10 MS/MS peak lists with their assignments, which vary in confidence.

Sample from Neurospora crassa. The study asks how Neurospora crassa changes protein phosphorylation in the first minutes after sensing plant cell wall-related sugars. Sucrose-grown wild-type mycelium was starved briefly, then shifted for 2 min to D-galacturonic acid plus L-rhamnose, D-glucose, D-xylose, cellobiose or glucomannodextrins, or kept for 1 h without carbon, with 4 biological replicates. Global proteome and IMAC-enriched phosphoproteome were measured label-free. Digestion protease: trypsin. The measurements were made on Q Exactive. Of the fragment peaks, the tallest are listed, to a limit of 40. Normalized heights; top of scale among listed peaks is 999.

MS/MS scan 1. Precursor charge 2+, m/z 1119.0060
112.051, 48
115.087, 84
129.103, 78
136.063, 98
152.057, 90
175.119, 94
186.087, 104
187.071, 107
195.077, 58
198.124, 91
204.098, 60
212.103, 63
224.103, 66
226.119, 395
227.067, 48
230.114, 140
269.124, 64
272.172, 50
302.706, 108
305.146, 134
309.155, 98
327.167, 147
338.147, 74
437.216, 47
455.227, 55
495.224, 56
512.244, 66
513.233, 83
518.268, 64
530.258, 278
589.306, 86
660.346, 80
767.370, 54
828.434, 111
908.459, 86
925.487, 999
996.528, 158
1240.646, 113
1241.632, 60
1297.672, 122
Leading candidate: TTS[+79.9663]PGNSGGTGPFAPPAAASQQR (40%); alternatively TTSPGNS[+79.9663]GGTGPFAPPAAASQQR (20%); alternatively TTSPGNSGGT[+79.9663]GPFAPPAAASQQR (10%); alternatively T[+79.9663]TSPGNSGGTGPFAPPAAASQQR (10%)
These differ only in where the modification sits.
Identified fragments under the best match:
| m/z | ion |
|---|---|
| 175.119 | y(1) |
| 212.103 | AAS-H2O internal |
| 230.114 | AAS internal |
| 269.124 | PGN internal |
| 518.268 | y(4) |
| 589.306 | y(5) |
| 660.346 | y(6) |
| 828.434 | y(8) |
| 908.459 | y(9)-NH3 |
| 925.487 | y(9) |
| 996.528 | y(10) |
| 1240.646 | y(12) |
| 1297.672 | y(13) |

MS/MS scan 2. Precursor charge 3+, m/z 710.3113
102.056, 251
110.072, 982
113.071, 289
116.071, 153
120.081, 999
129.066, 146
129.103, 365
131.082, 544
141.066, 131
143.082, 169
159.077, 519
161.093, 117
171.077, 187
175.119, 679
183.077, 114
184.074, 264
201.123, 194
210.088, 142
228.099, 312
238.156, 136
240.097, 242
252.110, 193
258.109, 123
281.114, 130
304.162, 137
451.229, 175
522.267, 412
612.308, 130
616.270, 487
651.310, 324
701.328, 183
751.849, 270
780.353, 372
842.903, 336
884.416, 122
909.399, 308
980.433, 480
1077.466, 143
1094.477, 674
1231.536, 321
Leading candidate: ASSTS[+79.9663]LTGLHNAEEEAFER (90%)
Identified fragments:
| m/z | ion |
|---|---|
| 102.056 | immonium E |
| 110.072 | immonium H |
| 120.081 | immonium F |
| 131.082 | a(2) |
| 141.066 | b(2)-H2O |
| 159.077 | b(2) |
| 175.119 | y(1) |
| 228.099 | b(3)-H2O |
| 252.110 | HN internal |
| 304.162 | y(2) |
| 451.229 | y(3) |
| 522.267 | y(4) |
| 616.270 | y(10)++ |
| 651.310 | y(5) |
| 701.328 | y(12)++ |
| 751.849 | y(13)++ |
| 780.353 | y(6) |
| 842.903 | y(15)-H3PO4++ |
| 909.399 | y(7) |
| 980.433 | y(8) |
| 1094.477 | y(9) |
| 1231.536 | y(10) |

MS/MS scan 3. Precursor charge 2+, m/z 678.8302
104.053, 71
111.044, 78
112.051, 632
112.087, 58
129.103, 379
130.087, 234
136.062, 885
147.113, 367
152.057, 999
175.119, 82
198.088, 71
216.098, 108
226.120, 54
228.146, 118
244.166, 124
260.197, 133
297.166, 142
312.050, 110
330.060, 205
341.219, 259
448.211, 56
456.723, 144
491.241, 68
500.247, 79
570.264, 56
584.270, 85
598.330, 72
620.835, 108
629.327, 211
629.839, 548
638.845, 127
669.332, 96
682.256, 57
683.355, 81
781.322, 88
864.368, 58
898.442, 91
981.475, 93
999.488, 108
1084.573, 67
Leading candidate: RAS[+79.9663]GTEVTNTIK (90%); alternatively RASGT[+79.9663]EVTNTIK (10%)
These differ only in where the modification sits.
Identified fragments under the best match:
| m/z | ion |
|---|---|
| 112.087 | immonium R-NH3 |
| 129.103 | y(1)-H2O |
| 130.087 | y(1)-NH3 |
| 147.113 | y(1) |
| 228.146 | b(2) |
| 260.197 | y(2) |
| 297.166 | b(3)-H3PO4 |
| 500.247 | b(10)-H3PO4++ |
| 629.839 | prec-H3PO4++ |
| 682.256 | b(6) |
| 781.322 | b(7) |
| 864.368 | b(8)-H2O |
| 898.442 | b(9)-H3PO4 |
| 999.488 | b(10)-H3PO4 |

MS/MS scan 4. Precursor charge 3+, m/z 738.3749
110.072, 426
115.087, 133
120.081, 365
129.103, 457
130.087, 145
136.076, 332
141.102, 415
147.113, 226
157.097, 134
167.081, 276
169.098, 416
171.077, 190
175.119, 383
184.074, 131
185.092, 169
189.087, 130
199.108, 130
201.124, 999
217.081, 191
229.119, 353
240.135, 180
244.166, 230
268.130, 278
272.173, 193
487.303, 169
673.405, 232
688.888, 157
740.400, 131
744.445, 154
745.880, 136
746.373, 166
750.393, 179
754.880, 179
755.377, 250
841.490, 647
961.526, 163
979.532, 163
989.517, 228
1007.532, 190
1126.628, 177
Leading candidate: LREGPGS[+79.9663]APAAPSTPASVIAQR (85%)
Identified fragments:
| m/z | ion |
|---|---|
| 175.119 | y(1) |
| 240.135 | APA internal |
| 487.303 | y(4) |
| 673.405 | y(6) |
| 744.445 | y(7) |
| 750.393 | b(8)-H3PO4 |
| 841.490 | y(8) |
| 989.517 | b(11)-H3PO4 |
| 1126.628 | y(11) |

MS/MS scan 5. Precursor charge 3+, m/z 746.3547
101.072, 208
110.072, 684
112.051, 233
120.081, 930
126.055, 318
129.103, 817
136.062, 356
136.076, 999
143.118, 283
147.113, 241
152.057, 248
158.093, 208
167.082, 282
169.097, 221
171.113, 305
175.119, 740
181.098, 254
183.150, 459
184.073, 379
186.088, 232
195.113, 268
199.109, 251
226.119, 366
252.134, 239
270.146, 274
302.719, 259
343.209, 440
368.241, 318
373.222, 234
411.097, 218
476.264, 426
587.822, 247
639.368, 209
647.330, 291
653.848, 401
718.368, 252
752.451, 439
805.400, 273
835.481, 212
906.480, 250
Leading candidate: not identified

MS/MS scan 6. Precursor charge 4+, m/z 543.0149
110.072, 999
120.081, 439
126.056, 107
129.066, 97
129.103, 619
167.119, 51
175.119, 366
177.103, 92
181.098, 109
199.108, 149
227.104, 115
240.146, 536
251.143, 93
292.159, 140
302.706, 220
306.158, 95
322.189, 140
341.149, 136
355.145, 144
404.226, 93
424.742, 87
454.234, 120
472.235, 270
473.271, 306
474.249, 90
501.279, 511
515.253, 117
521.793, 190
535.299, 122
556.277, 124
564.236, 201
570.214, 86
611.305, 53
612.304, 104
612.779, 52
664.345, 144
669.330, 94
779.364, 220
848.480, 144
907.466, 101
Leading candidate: S[+79.9663]RTFHVGFDPPPLHPSAAR (70%); alternatively SRT[+79.9663]FHVGFDPPPLHPSAAR (20%)
These differ only in where the modification sits.
Identified fragments under the best match:
| m/z | ion |
|---|---|
| 110.072 | immonium H |
| 120.081 | immonium F |
| 175.119 | y(1) |
| 251.143 | y(5)++ |
| 306.158 | b(5)-H3PO4++ |
| 355.145 | b(5)++ |
| 404.226 | y(4) |
| 424.742 | y(8)++ |
| 473.271 | y(9)++ |
| 474.249 | b(4)-H3PO4 |
| 501.279 | y(5) |
| 515.253 | b(9)-H3PO4++ |
| 521.793 | y(10)++ |
| 564.236 | b(9)++ |
| 611.305 | b(5)-H3PO4 |
| 612.304 | b(11)-H3PO4++ |
| 848.480 | y(8) |

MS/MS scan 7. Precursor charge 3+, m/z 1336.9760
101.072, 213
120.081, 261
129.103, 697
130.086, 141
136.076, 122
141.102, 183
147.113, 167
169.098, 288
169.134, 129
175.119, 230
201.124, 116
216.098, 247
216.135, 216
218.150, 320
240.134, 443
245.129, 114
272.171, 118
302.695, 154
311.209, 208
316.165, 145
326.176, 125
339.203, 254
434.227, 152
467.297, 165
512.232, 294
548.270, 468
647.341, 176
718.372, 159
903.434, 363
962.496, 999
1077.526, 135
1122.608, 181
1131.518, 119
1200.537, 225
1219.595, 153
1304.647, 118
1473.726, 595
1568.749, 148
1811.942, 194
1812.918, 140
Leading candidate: TGQSATSNRPMS[+79.9663]PASITSQSKPAAVPVEADPFAVNTDAK (75%); alternatively TGQSATSNRPMSPAS[+79.9663]ITSQSKPAAVPVEADPFAVNTDAK (5%)
These differ only in where the modification sits.
Identified fragments under the best match:
| m/z | ion |
|---|---|
| 101.072 | immonium Q |
| 120.081 | immonium F |
| 129.103 | y(1)-H2O |
| 130.086 | y(1)-NH3 |
| 141.102 | PA-CO internal |
| 147.113 | y(1) |
| 169.098 | PA internal |
| 201.124 | y(2)-NH3 |
| 216.098 | QS internal |
| 216.135 | SK internal |
| 218.150 | y(2) |
| 240.134 | PAA internal |
| 245.129 | PF internal |
| 316.165 | PFA internal |
| 339.203 | PAAV internal |
| 434.227 | y(4) |
| 548.270 | y(5) |
| 647.341 | y(6) |
| 718.372 | y(7) |
| 903.434 | b(9) |
| 962.496 | y(9) |
| 1077.526 | y(10) |
| 1131.518 | b(11) |
| 1200.537 | b(12)-H3PO4 |
| 1219.595 | b(25)-H3PO4++ |
| 1473.726 | y(14) |
| 1568.749 | b(16)-H3PO4 |
| 1811.942 | y(18) |
| 1812.918 | y(36)-H3PO4++ |

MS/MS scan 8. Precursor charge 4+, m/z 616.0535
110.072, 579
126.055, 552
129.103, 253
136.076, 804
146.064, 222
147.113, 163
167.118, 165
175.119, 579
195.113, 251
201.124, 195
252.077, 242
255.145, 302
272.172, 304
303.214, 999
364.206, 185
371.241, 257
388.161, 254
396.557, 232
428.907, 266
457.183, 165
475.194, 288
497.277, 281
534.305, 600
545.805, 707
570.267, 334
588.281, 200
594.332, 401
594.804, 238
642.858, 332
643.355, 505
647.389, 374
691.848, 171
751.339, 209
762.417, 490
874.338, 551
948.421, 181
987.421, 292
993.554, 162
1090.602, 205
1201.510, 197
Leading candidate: SYHSIYSQIPPPPLAS[+79.9663]PQDKR (99%)
Identified fragments:
| m/z | ion |
|---|---|
| 110.072 | immonium H |
| 136.076 | immonium Y |
| 167.118 | PP-CO internal |
| 175.119 | y(1) |
| 195.113 | PP internal |
| 201.124 | SI internal |
| 303.214 | y(2) |
| 388.161 | b(3) |
| 457.183 | b(4)-H2O |
| 475.194 | b(4) |
| 497.277 | y(9)-H3PO4++ |
| 545.805 | y(10)-H3PO4++ |
| 570.267 | b(5)-H2O |
| 588.281 | b(5) |
| 594.332 | y(11)-H3PO4++ |
| 594.804 | y(10)++ |
| 642.858 | y(12)-H3PO4++ |
| 643.355 | y(5) |
| 691.848 | y(12)++ |
| 751.339 | b(6) |
| 948.421 | b(8)-H2O |
| 993.554 | y(9)-H3PO4 |
| 1090.602 | y(10)-H3PO4 |

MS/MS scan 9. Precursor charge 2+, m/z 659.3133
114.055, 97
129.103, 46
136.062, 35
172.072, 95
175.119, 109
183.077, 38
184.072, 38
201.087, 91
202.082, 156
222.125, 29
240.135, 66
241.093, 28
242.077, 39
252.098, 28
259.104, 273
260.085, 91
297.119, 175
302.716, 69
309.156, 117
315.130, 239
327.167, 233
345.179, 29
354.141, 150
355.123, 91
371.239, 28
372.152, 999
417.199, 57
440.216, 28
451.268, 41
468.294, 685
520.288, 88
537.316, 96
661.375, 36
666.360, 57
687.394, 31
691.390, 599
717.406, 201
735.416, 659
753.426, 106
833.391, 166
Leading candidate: [+42.0106]-ASNGIPTS[+79.9663]PPVR (95%)
Identified fragments:
| m/z | ion |
|---|---|
| 114.055 | b(1) |
| 172.072 | NG internal |
| 175.119 | y(1) |
| 183.077 | b(2)-H2O |
| 184.072 | SN-H2O internal |
| 201.087 | b(2) |
| 202.082 | SN internal |
| 241.093 | SNG-H2O internal |
| 259.104 | SNG internal |
| 297.119 | b(3)-H2O |
| 315.130 | b(3) |
| 354.141 | b(4)-H2O |
| 355.123 | b(4)-NH3 |
| 371.239 | y(3) |
| 372.152 | b(4) |
| 417.199 | y(7)++ |
| 451.268 | y(4)-NH3 |
| 468.294 | y(4) |
| 537.316 | y(5)-H3PO4 |
| 735.416 | y(7)-H3PO4 |
| 833.391 | y(7) |

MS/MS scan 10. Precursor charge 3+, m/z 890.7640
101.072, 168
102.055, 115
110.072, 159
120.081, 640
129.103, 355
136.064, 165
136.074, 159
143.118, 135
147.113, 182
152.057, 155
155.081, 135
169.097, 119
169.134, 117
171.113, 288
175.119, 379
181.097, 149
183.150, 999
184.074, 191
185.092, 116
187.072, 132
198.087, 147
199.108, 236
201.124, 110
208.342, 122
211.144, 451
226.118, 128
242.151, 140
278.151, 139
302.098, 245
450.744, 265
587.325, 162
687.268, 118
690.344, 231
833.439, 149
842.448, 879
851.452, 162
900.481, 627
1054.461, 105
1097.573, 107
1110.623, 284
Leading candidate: GLQS[+79.9663]PPES[+79.9663]PVPTPLPLPLSQDNVK (55%); alternatively GLQS[+79.9663]PPESPVPT[+79.9663]PLPLPLSQDNVK (20%); alternatively GLQSPPES[+79.9663]PVPT[+79.9663]PLPLPLSQDNVK (15%)
These differ only in where the modification sits.
Identified fragments under the best match:
| m/z | ion |
|---|---|
| 101.072 | immonium Q |
| 102.055 | immonium E |
| 129.103 | y(1)-H2O |
| 143.118 | a(2) |
| 147.113 | y(1) |
| 171.113 | b(2) |
| 450.744 | y(8)++ |
| 690.344 | y(6) |
| 900.481 | y(8) |
| 1054.461 | b(10)-H3PO4 |
| 1110.623 | y(10) |